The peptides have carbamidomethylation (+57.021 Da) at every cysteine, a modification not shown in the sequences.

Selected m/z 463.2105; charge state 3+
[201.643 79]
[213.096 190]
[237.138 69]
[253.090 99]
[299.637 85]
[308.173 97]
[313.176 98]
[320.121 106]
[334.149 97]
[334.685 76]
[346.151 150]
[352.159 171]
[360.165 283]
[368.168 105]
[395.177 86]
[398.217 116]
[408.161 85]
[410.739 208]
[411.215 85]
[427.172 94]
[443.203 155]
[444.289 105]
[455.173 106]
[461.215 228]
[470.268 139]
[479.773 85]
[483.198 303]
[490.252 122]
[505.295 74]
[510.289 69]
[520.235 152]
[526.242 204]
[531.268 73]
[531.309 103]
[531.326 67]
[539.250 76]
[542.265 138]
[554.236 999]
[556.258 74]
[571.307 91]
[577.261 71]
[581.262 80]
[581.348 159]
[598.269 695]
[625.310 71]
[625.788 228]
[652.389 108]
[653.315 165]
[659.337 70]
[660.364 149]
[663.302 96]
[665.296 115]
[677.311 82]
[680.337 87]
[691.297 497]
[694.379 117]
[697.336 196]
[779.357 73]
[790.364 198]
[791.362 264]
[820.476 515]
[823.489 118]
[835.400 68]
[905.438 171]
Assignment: HDVMAHVHTFGH
Confidence in the match: 99%
Modifications: none
Elemental formula: C61H86N20O16S
Calculated mass: 1386.6251 Da
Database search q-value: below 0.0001
Taxon: Homo sapiens
Precursor neutral mass: 1386.610 Da
Fragment annotation: 213.096: y(2) | 253.090: b(2) | 299.637: y(5)++ | 308.173: int. AHV | 334.149: b(3)-H2O | 346.151: b(6)++ | 352.159: b(3) | 360.165: y(3) | 443.203: y(4)-H2O | 461.215: y(4) | 483.198: b(4) | 526.242: a(5) | 554.236: b(5) | 598.269: y(5) | 625.788: y(11)++ | 663.302: a(6) | 691.297: b(6) | 697.336: y(6) | 790.364: b(7) | 905.438: y(8)

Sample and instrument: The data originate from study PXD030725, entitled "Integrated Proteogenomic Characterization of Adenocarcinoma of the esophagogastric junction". This one is from Homo sapiens. Protease used: trypsin. Source instrument: autoflex.